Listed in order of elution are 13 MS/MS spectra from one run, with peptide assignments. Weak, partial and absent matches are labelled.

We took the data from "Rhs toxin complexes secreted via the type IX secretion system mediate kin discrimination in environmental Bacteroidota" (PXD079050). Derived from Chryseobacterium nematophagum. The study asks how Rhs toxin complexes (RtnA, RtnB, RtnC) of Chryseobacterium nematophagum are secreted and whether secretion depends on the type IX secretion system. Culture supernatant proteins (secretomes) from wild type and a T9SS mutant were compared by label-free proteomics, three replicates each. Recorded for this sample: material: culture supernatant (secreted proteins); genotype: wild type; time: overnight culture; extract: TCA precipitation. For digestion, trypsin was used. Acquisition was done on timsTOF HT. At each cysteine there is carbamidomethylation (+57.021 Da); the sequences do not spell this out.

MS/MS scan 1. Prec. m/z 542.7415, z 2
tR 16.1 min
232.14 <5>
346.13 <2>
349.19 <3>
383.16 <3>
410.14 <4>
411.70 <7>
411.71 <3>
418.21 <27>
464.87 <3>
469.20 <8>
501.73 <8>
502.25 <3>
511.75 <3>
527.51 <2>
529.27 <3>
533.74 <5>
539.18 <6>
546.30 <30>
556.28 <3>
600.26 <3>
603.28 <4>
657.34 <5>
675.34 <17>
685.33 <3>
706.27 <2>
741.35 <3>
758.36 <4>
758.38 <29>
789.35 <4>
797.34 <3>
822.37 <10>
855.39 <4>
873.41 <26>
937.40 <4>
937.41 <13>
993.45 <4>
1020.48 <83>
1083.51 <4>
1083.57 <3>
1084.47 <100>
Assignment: FDM[Oxidation]EKGEGR (prob. 99%)
Matched peaks: 232.14 = y2+ | 410.14 = b3+ | 411.70 = y7++ | 418.21 = y4+ | 469.20 = y8++ | 529.27 = y5-NH3+ | 533.74 = precursor-H2O++ | 539.18 = b4+ | 546.30 = y5+ | 603.28 = b5-CH4SO+ | 657.34 = y6-H2O+ | 675.34 = y6+ | 706.27 = b6-H2O+ | 758.38 = y7-CH4SO+ | 822.37 = y7+ | 873.41 = y8-CH4SO+ | 937.41 = y8+ | 1084.47 = precursor+

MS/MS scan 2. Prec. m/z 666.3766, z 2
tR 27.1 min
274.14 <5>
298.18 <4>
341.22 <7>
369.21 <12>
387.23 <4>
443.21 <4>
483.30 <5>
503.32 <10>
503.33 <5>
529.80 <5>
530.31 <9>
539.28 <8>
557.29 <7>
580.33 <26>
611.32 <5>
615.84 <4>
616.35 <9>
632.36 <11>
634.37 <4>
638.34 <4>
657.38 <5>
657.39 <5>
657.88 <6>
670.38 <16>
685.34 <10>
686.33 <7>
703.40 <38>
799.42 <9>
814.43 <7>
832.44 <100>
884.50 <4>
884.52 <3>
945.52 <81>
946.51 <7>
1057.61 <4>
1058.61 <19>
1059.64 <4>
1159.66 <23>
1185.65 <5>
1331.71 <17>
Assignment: TATIIEAEKVEK (prob. 99%)
Matched peaks: 274.14 = b3+ | 369.21 = b4-H2O+ | 387.23 = b4+ | 443.21 = IEAE internal | 503.32 = y4+ | 529.80 = y9++ | 580.33 = y10++ | 615.84 = y11++ | 632.36 = y5+ | 657.38 = precursor-H2O++ | 657.88 = precursor-H2O++ isotope | 703.40 = y6+ | 814.43 = y7-H2O+ | 832.44 = y7+ | 945.52 = y8+ | 1058.61 = y9+ | 1159.66 = y10+ | 1185.65 = b11+

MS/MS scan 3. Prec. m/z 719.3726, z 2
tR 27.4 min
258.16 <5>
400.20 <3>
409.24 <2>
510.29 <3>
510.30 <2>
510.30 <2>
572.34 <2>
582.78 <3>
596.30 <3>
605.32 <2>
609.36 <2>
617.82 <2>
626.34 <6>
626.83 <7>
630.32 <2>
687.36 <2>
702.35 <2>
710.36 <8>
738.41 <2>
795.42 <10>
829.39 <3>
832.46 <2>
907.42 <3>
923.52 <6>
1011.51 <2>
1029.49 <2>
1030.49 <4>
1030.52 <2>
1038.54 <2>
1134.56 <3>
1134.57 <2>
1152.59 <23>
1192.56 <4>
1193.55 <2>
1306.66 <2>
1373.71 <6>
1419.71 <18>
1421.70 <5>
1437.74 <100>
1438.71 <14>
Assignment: WVNDKGEVTYVK (prob. 99%)
Matched peaks: 258.16 = a2+ | 400.20 = b3+ | 409.24 = y3+ | 510.30 = y4+ | 609.36 = y5+ | 617.82 = y11-NH3++ | 626.34 = y11++ | 626.83 = y11++ isotope | 710.36 = precursor-H2O++ | 738.41 = y6+ | 795.42 = y7+ | 829.39 = b7+ | 923.52 = y8+ | 1011.51 = b9-H2O+ | 1029.49 = b9+ | 1038.54 = y9+ | 1134.57 = y10-H2O+ | 1152.59 = y10+ | 1192.56 = b10+ | 1437.74 = precursor+

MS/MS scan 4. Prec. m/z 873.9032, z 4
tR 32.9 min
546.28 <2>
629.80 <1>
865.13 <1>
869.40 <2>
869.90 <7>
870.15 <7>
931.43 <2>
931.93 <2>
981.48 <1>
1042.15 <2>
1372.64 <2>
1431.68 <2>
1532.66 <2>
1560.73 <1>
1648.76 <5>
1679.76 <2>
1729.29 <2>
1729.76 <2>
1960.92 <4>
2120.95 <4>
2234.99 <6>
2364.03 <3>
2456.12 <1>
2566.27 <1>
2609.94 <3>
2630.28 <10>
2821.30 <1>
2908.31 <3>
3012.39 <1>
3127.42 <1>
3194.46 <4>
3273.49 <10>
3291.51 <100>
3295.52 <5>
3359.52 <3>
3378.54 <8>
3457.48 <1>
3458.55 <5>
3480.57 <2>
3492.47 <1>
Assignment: NSPANTSTKDLENCVDVSEHQEKTFDHFSR (prob. 90%)
Matched peaks: 546.28 = y4+ | 629.80 = b12++ | 869.40 = precursor-H2O++++ | 931.43 = y15++ | 931.93 = y15++ isotope | 1372.64 = b13+ | 1431.68 = y11+ | 1532.66 = b14+ | 1560.73 = y12+ | 1960.92 = y16+ | 2120.95 = y17+ | 2234.99 = y18+ | 2364.03 = y19+ | 2821.30 = y23+ | 2908.31 = y24+ | 3194.46 = y27+ | 3273.49 = y28-H2O+ | 3291.51 = y28+ | 3378.54 = y29+

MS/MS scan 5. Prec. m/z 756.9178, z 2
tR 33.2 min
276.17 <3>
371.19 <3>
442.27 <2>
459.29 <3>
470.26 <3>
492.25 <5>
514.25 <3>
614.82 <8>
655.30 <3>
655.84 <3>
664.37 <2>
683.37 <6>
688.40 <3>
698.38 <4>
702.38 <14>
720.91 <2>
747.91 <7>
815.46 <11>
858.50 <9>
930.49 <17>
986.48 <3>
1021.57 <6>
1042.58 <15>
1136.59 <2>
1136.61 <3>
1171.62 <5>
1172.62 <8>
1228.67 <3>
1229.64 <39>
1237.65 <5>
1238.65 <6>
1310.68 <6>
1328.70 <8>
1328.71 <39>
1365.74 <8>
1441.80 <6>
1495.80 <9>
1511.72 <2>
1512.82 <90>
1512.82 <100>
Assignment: FKTDYGLNSGVIAK (prob. 90%)
Matched peaks: 276.17 = b2+ | 492.25 = b4+ | 683.37 = y13++ | 688.40 = y7+ | 747.91 = precursor-H2O++ | 858.50 = y9+ | 1021.57 = y10+ | 1136.59 = y11+ | 1237.65 = y12+ | 1238.65 = y12+ isotope | 1365.74 = y13+

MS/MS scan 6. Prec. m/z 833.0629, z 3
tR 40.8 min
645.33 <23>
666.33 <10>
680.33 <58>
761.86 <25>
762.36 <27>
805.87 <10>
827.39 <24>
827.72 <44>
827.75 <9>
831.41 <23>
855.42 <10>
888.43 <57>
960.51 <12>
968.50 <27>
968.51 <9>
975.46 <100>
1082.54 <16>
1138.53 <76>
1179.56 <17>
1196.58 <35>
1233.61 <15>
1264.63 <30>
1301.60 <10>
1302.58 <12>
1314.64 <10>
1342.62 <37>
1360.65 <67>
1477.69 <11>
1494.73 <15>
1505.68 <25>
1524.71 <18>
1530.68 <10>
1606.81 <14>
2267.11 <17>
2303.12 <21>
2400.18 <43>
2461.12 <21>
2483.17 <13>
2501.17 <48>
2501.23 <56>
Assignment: NDHKVNFINNYYSGWNENIR (prob. 90%)
Matched peaks: 645.33 = y5+ | 680.33 = b11++ | 761.86 = b12++ | 762.36 = b12++ isotope | 827.39 = precursor-NH3+++ | 827.72 = precursor-NH3+++ isotope | 831.41 = y6+ | 855.42 = b7+ | 888.43 = y7+ | 968.50 = b8+ | 975.46 = y8+ | 1082.54 = b9+ | 1138.53 = y9+ | 1179.56 = b10-NH3+ | 1196.58 = b10+ | 1301.60 = y10+ | 1342.62 = b11-NH3+ | 1505.68 = b12-NH3+

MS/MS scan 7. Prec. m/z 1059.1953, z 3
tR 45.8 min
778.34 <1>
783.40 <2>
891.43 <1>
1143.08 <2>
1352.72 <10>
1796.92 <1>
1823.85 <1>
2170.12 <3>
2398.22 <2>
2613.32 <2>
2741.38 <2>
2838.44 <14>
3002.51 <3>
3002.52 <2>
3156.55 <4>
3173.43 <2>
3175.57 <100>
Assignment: SSYPQSQLDPYIKSDNPPVYISTVTYGR (prob. 45%) or SSYPQSQIDPYIKSDNPPVYISTVTYGR (prob. 45%)
The I/L forms fit the peaks equally well.
Matched peaks for the leading candidate: 778.34 = b7+ | 783.40 = y7+ | 891.43 = b8+ | 1143.08 = y20++ | 1352.72 = y12+ | 1796.92 = y16+ | 1823.85 = b16+ | 2170.12 = y19+ | 2398.22 = y21+ | 2613.32 = y23+ | 2741.38 = y24+ | 2838.44 = y25+ | 3175.57 = precursor+

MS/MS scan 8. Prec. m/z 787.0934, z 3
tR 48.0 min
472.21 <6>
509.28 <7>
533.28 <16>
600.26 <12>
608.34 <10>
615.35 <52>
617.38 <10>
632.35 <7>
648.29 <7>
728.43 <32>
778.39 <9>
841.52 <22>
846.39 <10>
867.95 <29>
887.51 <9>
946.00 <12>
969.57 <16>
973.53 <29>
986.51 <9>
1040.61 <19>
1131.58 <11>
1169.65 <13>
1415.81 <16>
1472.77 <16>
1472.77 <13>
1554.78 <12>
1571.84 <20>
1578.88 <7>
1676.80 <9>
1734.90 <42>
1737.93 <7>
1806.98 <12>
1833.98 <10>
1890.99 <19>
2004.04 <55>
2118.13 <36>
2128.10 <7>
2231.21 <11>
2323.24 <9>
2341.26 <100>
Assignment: QLINGVYVIDIEDNGVSVQRK (prob. 99%)
Matched peaks: 472.21 = IEDN internal | 509.28 = b5-NH3+ | 608.34 = b6-NH3+ | 617.38 = y5+ | 867.95 = y15++ | 887.51 = b8+ | 946.00 = y17++ | 1131.58 = y10+ | 1472.77 = b13+ | 1571.84 = y14+ | 1734.90 = y15+ | 1833.98 = y16+ | 1890.99 = y17+ | 2118.13 = y19+ | 2231.21 = y20+

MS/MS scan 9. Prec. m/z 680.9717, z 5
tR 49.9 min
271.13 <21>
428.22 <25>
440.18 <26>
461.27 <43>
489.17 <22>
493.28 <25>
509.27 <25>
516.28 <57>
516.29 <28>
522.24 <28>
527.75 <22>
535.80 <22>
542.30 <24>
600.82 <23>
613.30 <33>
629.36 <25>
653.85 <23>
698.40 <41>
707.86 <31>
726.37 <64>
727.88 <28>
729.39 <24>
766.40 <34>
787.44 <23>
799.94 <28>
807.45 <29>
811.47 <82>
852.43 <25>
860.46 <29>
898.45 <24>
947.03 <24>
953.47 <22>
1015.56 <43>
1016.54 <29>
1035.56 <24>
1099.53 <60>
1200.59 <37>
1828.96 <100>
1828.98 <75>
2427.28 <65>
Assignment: IKNPSSALYLEDLKPGVYVITFTM[Oxidation]KDNSIK (prob. 60%) or something else (prob. 40%)
Matched peaks: 461.27 = y4+ | 516.28 = PGVYV internal | 535.80 = b10-NH3++ | 811.47 = b8+ | 1035.56 = y18++ | 1099.53 = y9+ | 1200.59 = y10+ | 1828.96 = y16+ | 2427.28 = y21+

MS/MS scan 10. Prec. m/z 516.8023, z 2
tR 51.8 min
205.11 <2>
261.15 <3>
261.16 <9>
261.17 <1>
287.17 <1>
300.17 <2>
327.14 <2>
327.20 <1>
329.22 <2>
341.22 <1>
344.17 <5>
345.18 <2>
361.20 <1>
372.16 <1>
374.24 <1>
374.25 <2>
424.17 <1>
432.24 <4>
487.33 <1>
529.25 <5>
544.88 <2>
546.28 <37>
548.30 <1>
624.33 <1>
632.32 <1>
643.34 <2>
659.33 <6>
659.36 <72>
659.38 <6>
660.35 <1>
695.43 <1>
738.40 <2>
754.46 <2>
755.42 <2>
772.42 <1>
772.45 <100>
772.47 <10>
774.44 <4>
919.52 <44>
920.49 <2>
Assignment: IFLLNAWR (prob. 99%)
Matched peaks: 261.16 = b2+ | 341.22 = LLN internal | 344.17 = y2-NH3+ | 361.20 = y2+ | 372.16 = NAW internal | 374.24 = b3+ | 432.24 = y3+ | 487.33 = b4+ | 529.25 = y4-NH3+ | 546.28 = y4+ | 659.36 = y5+ | 755.42 = y6-NH3+ | 772.45 = y6+ | 919.52 = y7+

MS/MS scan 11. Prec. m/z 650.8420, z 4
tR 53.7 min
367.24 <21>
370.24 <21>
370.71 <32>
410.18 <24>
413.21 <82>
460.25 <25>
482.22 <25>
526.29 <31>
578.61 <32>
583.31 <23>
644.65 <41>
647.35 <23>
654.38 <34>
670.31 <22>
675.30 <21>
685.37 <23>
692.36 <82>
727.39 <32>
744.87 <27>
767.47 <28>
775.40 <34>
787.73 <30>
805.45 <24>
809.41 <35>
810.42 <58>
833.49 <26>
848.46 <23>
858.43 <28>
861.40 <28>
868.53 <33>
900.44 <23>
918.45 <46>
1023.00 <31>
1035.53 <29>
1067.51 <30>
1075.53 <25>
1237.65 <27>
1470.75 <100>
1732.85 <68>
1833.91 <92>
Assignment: LKPISDITDFSFDFDDLDLKKK (prob. 90%)
Matched peaks: 413.21 = PISD internal | 526.29 = PISDI internal | 654.38 = b6+ | 692.36 = y11++ | 767.47 = b7+ | 809.41 = y13++ | 858.43 = y14-NH3++ | 868.53 = b8+ | 1023.00 = y17-NH3++ | 1470.75 = y12+ | 1732.85 = y14+ | 1833.91 = y15+

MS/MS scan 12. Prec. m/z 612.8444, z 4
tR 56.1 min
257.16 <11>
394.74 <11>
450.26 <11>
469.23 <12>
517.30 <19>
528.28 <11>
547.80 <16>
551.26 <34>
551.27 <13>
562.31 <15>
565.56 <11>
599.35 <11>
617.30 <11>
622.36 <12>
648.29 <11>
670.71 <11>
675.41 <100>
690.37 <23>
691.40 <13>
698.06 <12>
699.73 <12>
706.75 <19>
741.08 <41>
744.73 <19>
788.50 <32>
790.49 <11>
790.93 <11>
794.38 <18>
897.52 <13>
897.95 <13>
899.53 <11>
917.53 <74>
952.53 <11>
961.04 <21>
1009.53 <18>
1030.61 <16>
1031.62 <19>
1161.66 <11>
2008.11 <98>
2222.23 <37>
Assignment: GAVNVSQLVKGAYMIEIGEITKK (prob. 90%)
Matched peaks: 394.74 = y7++ | 450.26 = y8-H2O++ | 528.28 = b6+ | 675.41 = y6+ | 741.08 = y20+++ | 788.50 = y7+ | 790.93 = y14++ | 899.53 = y8-H2O+ | 917.53 = y8+ | 952.53 = y17-NH3++ | 961.04 = y17++ | 1030.61 = y9+ | 1031.62 = y9+ isotope | 1161.66 = y10+ | 2008.11 = y18+

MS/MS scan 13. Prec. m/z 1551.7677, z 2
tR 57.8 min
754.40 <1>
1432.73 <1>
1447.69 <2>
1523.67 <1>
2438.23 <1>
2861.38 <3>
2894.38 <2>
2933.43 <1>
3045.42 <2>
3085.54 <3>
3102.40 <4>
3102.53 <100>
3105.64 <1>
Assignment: GIAPNSTIDAYNFGTTVLAGNTAESTIFEK (prob. 60%) or something else (prob. 40%)
Matched peaks: 754.40 = b8+ | 2861.38 = y27+ | 3102.53 = precursor+